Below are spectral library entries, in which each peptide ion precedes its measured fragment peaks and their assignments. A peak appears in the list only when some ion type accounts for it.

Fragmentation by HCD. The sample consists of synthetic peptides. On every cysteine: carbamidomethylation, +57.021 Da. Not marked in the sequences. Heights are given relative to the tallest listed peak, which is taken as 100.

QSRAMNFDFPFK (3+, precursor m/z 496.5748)
120.08:100 immonium F
129.10:19 y1-H2O
130.09:16 y1-NH3
147.11:23 y1
196.12:2 y3(2+)
217.13:31 FP-CO internal
234.12:2 NF-CO internal
235.11:6 FD-CO internal
245.13:24 FP internal
262.12:2 NF internal
263.10:7 FD internal
276.17:5 y2-H2O
278.64:2 b5-H2O(2+)
294.18:26 y2
327.17:1 y5(2+)
335.66:7 b6-H2O(2+)
336.15:3 b6-NH3(2+)
355.17:12 b3-NH3
372.20:4 b3
373.22:3 y3-H2O
377.14:2 NFD internal
391.23:64 y3
392.20:2 FPF internal
415.24:3 a4
426.21:40 b4-NH3
443.24:6 b4
466.71:43 b8-H2O(2+)
520.29:4 y4-H2O
538.30:26 y4
540.24:6 b9-H2O(2+)
546.28:6 a5
556.27:2 b5-H2O
557.25:26 b5-NH3
574.28:10 b5
588.77:1 b10-H2O(2+)
635.32:2 y5-H2O
653.33:10 y5
660.32:4 a6
670.31:4 b6-H2O
680.32:2 y11(2+)
688.32:14 b6
800.40:4 y6
818.36:3 b7-NH3
914.43:2 y7
932.41:9 b8-H2O
933.39:20 b8-NH3
950.42:6 b8
1079.47:2 b9-H2O
1080.47:3 b9-NH3
How sure: near certain

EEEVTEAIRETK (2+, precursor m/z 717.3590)
102.06:25 a1
129.10:28 y1-H2O
130.09:12 y1-NH3
147.11:15 y1
183.11:11 VT-H2O internal
201.12:12 VT internal
229.12:8 EV internal
230.15:5 y2-H2O
231.10:40 a2
241.08:55 b2-H2O
248.16:8 y2
259.09:36 b2
302.13:5 TEA internal
360.13:3 a3
370.12:27 b3-H2O
388.13:24 b3
459.21:4 EEVT internal
469.19:4 b4-H2O
474.26:6 y8(2+)
516.28:5 y4-NH3
523.79:3 y9(2+)
533.31:14 y4
570.24:4 b5-H2O
579.31:4 y10-H2O(2+)
629.35:3 y5-NH3
646.39:13 y5
652.83:3 y11(2+)
708.36:3 p-H2O(2+)
828.45:6 y7-H2O
846.47:35 y7
929.51:8 y8-H2O
930.49:9 y8-NH3
947.52:100 y8
1046.59:39 y9
1157.62:7 y10-H2O
1158.59:7 y10-NH3
1168.53:3 b10-H2O
1175.62:23 y10
1186.55:4 b10
1304.67:3 y11
How sure: near certain